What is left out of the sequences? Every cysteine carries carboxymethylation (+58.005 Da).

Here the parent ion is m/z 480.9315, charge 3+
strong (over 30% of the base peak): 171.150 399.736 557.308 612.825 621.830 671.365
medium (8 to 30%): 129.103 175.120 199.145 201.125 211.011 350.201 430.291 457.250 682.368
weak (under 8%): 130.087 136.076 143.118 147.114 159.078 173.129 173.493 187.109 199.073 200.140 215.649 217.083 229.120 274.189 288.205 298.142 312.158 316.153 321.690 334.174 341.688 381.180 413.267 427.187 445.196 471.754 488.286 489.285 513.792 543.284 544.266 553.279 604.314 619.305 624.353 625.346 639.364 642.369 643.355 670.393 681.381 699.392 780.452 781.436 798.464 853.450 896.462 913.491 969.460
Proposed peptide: VVESLDVGPDRVR, firm, 99%
Mods: none
Calculated mass: 1439.7732 Da
Precursor mass error: -0.4 ppm
Measured neutral mass: 1439.773 Da
Residues the ladder does not order: P9-D10
Annotation:
175.12	y(1)
274.19	y(2)
430.29	y(3)
215.65	y(3)++
642.37	y(5)
321.69	y(5)++
699.39	y(6)
350.20	y(6)++
798.46	y(7)
399.74	y(7)++
913.49	y(8)
457.25	y(8)++
513.79	y(9)++
557.31	y(10)++
621.83	y(11)++
671.37	y(12)++
199.15	b(2)
413.27	y(3)-NH3
625.35	y(5)-NH3
681.38	y(6)-H2O
682.37	y(6)-NH3
341.69	y(6)-NH3++
780.45	y(7)-H2O
781.44	y(7)-NH3
612.83	y(11)-H2O++
171.15	a(2)
173.13	SL-CO internal
199.07	ES-H2O internal
201.13	SL internal
217.08	ES internal
229.12	VE internal
298.14	VES-H2O internal
316.15	VES internal
445.20	ESLD internal

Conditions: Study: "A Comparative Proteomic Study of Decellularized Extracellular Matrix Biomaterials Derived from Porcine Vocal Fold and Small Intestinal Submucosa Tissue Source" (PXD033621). The sample analysed here came from Sus scrofa. Conditions of this sample: material: vocal fold; treatment: decellularized. Protease for the digest: trypsin. For these measurements the instrument was Orbitrap Fusion.